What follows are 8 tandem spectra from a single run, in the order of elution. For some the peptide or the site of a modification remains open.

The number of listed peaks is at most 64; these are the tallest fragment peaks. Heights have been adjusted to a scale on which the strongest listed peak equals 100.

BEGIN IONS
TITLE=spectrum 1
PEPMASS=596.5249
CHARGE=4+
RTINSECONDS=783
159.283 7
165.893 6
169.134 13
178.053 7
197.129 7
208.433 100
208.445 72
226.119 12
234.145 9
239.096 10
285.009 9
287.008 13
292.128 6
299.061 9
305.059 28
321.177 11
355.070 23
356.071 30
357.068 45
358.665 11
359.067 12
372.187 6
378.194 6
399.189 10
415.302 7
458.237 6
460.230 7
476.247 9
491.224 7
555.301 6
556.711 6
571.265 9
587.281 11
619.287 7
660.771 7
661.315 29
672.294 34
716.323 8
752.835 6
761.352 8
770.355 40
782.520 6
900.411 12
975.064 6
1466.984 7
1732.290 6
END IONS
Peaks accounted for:
234.145 → y2
321.177 → y3
661.315 → y6
571.265 → y10 2+
672.294 → y12 2+
770.355 → y14 2+
372.187 → b3
587.281 → b5
716.323 → b6
358.665 → b6 2+
900.411 → y8-NH3
761.352 → y14-H2O 2+
226.119 → b2-NH3
399.189 → PVSD internal
Sequence: [Carbamidomethyl]-GKESQEQPVSDSHQQPNESSK (confidence 25%) / GK[Carbamidomethyl]ESQEQPVSDSHQQPNESSK (confidence 10%)
Localization is not certain.
Measured neutral mass: 2382.070 Da

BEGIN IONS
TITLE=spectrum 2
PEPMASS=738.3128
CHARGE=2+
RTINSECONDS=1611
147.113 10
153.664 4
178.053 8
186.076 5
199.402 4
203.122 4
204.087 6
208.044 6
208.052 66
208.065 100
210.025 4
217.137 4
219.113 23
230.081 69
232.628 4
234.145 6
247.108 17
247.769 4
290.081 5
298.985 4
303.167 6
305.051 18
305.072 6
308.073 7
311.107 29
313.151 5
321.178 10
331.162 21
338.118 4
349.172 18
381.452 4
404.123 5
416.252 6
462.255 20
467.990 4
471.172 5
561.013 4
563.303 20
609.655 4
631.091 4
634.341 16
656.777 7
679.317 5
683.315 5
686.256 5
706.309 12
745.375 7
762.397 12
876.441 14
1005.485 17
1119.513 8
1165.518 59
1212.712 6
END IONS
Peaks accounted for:
147.113 → y1
234.145 → y2
349.172 → y3
462.255 → y4
563.303 → y5
634.341 → y6
762.397 → y7
876.441 → y8
1005.485 → y9
1165.518 → y10
656.777 → y11 2+
311.107 → b2
331.162 → y3-H2O
745.375 → y7-NH3
247.108 → b2-CH4SO
706.309 → precursor-CH4SO 2+
404.123 → C[Carbamidomethyl]EN internal
Sequence: YM[Oxidation]C[Carbamidomethyl]ENQATIS[Formyl]SK (confidence 85%) / YM[Oxidation]C[Carbamidomethyl]ENQATISS[Formyl]K (confidence 5%)
Localization is not certain.
Modifications: oxidation on M2, carbamidomethylation on C3 and formylation on S10; Elemental formula: C59H94N16O24S2; Precursor error: +2.9 ppm; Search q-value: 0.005; Organism: Mus musculus; Measured neutral mass: 1474.611 Da; Residues the ladder does not order: none

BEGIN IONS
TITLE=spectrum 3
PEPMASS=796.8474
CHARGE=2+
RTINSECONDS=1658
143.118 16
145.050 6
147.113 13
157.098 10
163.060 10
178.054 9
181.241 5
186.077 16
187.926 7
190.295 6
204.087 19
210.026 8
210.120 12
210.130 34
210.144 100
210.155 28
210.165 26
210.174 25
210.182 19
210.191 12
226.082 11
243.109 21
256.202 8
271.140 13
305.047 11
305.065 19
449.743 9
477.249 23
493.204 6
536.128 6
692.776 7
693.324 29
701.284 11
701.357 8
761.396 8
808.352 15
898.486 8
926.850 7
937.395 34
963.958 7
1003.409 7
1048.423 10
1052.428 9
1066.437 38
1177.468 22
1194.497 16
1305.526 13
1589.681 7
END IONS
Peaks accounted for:
147.113 → y1
477.249 → y4
693.324 → y6
808.352 → y7
937.395 → y8
1066.437 → y9
1194.497 → y10
157.098 → b2
271.140 → b3
1048.423 → y9-H2O
1177.468 → y10-NH3
1305.526 → y11-NH3
Sequence: GVNQQEEDTN[Deamidated]GC[Carbamidomethyl]LK (confidence 98%)
Modifications: deamidation on N10 and carbamidomethylation on C12; Elemental formula: C62H101N19O28S; Precursor error: +1.1 ppm; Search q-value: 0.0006; Organism: Mus musculus; Measured neutral mass: 1591.680 Da; Residues the ladder does not order: G1-V2, T9-N10, G11-L13

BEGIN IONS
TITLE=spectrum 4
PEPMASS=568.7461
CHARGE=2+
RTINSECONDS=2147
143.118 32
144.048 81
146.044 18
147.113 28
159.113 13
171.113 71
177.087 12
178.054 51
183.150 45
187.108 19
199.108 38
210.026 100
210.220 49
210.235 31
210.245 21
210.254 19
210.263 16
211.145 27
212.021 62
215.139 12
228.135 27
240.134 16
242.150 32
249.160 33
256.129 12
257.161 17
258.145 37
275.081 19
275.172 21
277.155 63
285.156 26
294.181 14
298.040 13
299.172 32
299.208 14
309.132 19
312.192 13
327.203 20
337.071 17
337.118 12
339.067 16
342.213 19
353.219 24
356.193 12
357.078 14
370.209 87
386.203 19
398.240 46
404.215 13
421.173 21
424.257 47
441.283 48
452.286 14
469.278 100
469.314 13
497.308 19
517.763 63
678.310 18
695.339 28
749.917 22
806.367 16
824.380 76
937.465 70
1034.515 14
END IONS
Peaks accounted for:
177.087 → y2
337.118 → y3
171.113 → b2
285.156 → b3
356.193 → b4
143.118 → a2
257.161 → a3
Sequence: AVNAC[Carbamidomethyl]GINC[Carbamidomethyl]SA (confidence 75%)
Measured neutral mass: 1135.478 Da

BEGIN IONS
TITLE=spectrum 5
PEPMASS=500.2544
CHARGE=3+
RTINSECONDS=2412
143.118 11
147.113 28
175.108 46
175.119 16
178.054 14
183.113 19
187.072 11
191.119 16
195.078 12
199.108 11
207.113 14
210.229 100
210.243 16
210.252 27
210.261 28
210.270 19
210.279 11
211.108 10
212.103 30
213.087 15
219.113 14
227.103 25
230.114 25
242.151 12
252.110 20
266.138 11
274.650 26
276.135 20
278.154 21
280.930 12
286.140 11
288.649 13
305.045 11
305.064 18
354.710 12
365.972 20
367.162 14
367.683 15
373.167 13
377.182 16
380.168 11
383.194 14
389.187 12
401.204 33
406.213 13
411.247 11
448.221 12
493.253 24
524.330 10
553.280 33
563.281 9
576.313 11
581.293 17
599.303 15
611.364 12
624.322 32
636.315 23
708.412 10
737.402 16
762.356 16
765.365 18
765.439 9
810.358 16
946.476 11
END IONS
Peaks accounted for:
147.113 → y1
278.154 → y2
406.213 → y3
576.313 → y5
636.315 → y11 2+
493.253 → b4
810.358 → b7
389.187 → y3-NH3
211.108 → b2-NH3
Sequence: LNHQMEGLAVQMK (confidence 40%)
Measured neutral mass: 1497.741 Da

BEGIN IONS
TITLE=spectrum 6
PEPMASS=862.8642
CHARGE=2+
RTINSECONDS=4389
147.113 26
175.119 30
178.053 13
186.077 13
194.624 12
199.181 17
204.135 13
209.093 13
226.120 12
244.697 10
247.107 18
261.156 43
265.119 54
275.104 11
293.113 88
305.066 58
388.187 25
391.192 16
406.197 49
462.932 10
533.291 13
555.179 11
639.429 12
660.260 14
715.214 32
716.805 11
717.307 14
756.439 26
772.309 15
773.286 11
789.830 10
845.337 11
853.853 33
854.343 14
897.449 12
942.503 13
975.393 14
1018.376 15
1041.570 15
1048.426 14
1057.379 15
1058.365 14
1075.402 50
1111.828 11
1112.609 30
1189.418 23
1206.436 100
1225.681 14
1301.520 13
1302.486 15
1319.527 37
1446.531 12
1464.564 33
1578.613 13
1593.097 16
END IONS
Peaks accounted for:
147.113 → y1
261.156 → y2
772.309 → y7
1018.376 → y9
1075.402 → y10
1206.436 → y11
1319.527 → y12
660.260 → y12 2+
716.805 → y13 2+
293.113 → b2
406.197 → b3
1464.564 → b13
1578.613 → b14
1057.379 → y10-H2O
1058.365 → y10-NH3
1189.418 → y11-NH3
1301.520 → y12-H2O
1302.486 → y12-NH3
789.830 → y14-NH3 2+
275.104 → b2-H2O
388.187 → b3-H2O
265.119 → a2
853.853 → precursor-H2O 2+
854.343 → precursor-NH3 2+
717.307 → y13 2+ iso1
Sequence: EYLIMGMDGETSDNK + a sodium ion in place of a proton (+21.982 Da) (site open) (confidence 90%)
Measured neutral mass: 1723.714 Da

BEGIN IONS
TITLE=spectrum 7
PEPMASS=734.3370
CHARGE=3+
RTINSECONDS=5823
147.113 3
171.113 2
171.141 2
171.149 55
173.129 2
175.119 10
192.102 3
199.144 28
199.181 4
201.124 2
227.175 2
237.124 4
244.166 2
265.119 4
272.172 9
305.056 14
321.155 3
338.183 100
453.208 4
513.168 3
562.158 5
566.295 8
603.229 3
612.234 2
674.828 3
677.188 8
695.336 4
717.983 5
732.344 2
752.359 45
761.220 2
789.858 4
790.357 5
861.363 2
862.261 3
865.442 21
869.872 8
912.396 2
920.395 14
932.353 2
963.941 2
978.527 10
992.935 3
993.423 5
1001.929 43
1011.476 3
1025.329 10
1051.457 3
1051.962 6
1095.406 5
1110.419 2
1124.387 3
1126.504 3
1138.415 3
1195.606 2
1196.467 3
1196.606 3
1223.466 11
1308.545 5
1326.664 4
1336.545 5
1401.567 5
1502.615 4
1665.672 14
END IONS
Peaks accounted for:
175.119 → y1
338.183 → y2
453.208 → y3
566.295 → y4
695.336 → y5
752.359 → y6
865.442 → y7
978.527 → y8
1326.664 → y11
732.344 → y12 2+
789.858 → y13 2+
869.872 → y14 2+
920.395 → y15 2+
1001.929 → y16 2+
1051.457 → y17 2+
199.144 → b2
932.353 → b8
1095.406 → b9
1223.466 → b10
1336.545 → b11
321.155 → y2-NH3
861.363 → y14-NH3 2+
993.423 → y16-NH3 2+
171.149 → a2
171.113 → LG internal
199.181 → LL-CO internal
227.175 → LL internal
237.124 → YT-CO internal
265.119 → YT internal
790.357 → y13 2+ iso1
1051.962 → y17 2+ iso1
Sequence: VVYTC[Carbamidomethyl]DDGYQLLGEIDYR with a sodium ion in place of a proton (+21.982 Da) (unlocalised) (confidence 90%)
Organism: Mus musculus; Measured neutral mass: 2199.989 Da

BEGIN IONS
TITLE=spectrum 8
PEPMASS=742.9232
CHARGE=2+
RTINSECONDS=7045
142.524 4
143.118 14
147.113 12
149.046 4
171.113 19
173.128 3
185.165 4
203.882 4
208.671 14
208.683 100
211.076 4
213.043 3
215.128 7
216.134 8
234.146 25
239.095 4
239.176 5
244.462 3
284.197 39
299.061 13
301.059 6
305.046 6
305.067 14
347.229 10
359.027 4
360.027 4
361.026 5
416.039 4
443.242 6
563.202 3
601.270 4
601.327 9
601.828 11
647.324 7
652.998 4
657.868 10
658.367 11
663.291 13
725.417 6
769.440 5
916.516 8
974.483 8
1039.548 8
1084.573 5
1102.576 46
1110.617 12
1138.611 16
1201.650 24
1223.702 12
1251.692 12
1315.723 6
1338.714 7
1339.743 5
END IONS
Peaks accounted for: nothing assigned
Sequence: no confident match
Measured neutral mass: 1483.832 Da

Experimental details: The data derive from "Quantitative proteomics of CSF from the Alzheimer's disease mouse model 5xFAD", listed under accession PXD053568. The sample was obtained from Mus musculus. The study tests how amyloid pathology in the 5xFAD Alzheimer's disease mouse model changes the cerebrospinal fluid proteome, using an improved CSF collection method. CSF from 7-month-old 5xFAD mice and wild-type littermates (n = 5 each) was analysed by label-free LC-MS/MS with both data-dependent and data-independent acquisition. The sample: material: cerebrospinal fluid. Cleavage enzyme: trypsin. Mass spectrometer: Q Exactive HF. Fragmentation method: HCD.